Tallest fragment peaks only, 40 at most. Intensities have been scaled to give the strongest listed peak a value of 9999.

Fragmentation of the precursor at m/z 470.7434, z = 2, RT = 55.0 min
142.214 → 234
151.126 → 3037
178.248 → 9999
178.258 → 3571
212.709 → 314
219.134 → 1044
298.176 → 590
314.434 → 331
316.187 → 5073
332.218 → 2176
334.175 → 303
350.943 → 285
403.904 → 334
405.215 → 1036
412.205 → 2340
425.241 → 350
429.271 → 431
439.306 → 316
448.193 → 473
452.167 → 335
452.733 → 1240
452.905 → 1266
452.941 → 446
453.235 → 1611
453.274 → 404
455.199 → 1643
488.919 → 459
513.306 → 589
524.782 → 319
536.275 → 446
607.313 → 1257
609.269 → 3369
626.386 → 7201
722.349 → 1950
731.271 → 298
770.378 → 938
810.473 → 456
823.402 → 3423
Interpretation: AVYAGM(+15.99)ITV 0.99
Molecular formula: C42H69N9O13S
Monoisotopic mass: 939.4736 Da
Error: -1.4 ppm
Bonds covered: 6 of 8
From protein: DNA polymerase theta (POLQ, O75417)
Protein positions: 756-764
Protein's organism: Homo sapiens
Neutral mass: 939.472 Da
Residues whose order the peaks leave open: A1-V2, G5-M6
Ion assignments: 219.13 y2, 332.22 y3, 334.18 b3, 405.22 b4, 536.28 y5, 607.31 y6, 609.27 b6, 722.35 b7, 770.38 y7, 823.40 b8
Looks chimeric with: KLAEALPSL (2+), giving 316.19 y3, 429.27 y4, 513.31 b5, 626.39 b6, 810.47 b8

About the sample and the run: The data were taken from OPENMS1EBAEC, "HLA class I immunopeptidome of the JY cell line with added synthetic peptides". The sample comes from Homo sapiens. Measurement was carried out with no protease digestion. Fragmentation was carried out by CID.